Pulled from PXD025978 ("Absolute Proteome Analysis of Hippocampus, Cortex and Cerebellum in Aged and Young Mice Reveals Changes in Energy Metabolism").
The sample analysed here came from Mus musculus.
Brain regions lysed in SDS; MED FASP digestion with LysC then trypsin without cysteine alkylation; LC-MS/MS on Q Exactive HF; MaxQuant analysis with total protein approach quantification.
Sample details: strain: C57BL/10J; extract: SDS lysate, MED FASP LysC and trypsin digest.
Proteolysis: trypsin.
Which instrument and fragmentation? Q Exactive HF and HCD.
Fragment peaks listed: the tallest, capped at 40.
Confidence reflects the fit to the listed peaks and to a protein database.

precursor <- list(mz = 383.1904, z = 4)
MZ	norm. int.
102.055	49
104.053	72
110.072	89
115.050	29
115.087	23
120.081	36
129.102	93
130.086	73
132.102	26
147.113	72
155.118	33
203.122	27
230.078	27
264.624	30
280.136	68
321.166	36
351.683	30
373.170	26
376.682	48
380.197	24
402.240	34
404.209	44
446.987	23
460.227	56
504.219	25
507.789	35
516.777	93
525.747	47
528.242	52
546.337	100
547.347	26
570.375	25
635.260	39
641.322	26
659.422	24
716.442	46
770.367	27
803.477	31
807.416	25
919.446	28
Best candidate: NSMRATVELHEDK
Estimated confidence: fairly confident
Modifications: none; Chemical formula: C62H104N20O23S; Error: +1.4 ppm; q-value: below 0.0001; Protein's organism: Mus musculus; Observed mass: 1528.732 Da
Ion assignments:
- 129.10: y1-18
- 110.07: immonium H
- 130.09: y1-17
- 147.11: y1
- 104.05: immonium M
- 528.24: y4
- 102.06: immonium E
- 376.68: y6-18(2+)
- 321.17: y5(2+)
- 264.62: y4(2+)
- 770.37: y6
- 373.17: y3-18
- 641.32: y5